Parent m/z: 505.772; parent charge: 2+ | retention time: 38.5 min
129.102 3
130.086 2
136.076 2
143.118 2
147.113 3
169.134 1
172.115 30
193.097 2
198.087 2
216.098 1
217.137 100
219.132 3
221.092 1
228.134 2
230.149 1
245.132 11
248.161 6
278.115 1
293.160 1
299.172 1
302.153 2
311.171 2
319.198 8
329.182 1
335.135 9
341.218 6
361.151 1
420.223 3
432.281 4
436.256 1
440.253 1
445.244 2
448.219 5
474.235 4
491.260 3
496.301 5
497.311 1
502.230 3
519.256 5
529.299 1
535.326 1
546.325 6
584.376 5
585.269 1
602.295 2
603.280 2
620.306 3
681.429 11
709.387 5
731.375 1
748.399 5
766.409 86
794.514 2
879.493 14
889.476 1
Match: MIGYNLATK
How sure: 99%
Alternative assignments: none close
Mods: none
Elemental formula: C45H75N11O13S
Matched intensity: 72%
Backbone bonds with an ion: 8 of 8
Protein's organism: Homo sapiens
Interpreted peaks: 217.137 = a2, 766.409 = y7, 879.493 = y8, 245.132 = b2, 335.135 = internal-GYN, 319.198 = y3, 546.325 = y5, 248.161 = y2, 448.219 = internal-IGYN, 709.387 = y6, 748.399 = y7-H2O, 432.281 = y4, 147.113 = y1, 129.102 = y1-H2O, 136.076 = Y immonium, 302.153 = b3, 130.086 = y1-NH3, 228.134 = internal-NL, 193.097 = internal-GY-CO, 221.092 = internal-GY, 440.253 = y8++, 278.115 = internal-YN, 230.149 = y2-H2O, 299.172 = internal-NLA, 529.299 = y5-NH3

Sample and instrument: Species sampled: Homo sapiens. Ion dissociation was performed by HCD.